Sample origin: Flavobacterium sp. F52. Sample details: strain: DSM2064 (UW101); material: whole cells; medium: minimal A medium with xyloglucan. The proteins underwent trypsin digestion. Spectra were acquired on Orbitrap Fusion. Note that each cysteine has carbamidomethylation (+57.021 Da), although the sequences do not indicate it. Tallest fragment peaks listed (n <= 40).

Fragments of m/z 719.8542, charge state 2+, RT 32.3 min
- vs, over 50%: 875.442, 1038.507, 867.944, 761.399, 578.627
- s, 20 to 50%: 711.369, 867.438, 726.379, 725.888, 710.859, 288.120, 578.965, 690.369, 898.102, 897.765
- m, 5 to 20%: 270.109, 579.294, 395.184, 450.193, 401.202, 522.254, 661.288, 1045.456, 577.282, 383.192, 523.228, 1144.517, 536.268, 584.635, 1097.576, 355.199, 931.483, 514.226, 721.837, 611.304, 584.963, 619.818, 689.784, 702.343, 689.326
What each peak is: 270.109: b(3)-H2O, 288.120: b(3), 383.192: b(4)-H2O, 401.202: b(4), 577.282: y(5), 611.304: y(11)-NH3^2+, 619.818: y(11)^2+, 661.288: b(6)-NH3, 690.369: y(6), 710.859: p-H2O^2+, 761.399: y(7), 875.442: y(8), 1038.507: y(9)
Ranked matches:
1. AESLYNALDESVK [0.99]
Mods: none | Formula: C62H99N15O24 | Error: -3.4 ppm | Bond coverage: 7 of 12 | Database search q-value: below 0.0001 | Residues the ladder does not order: A1-E2, D9-K13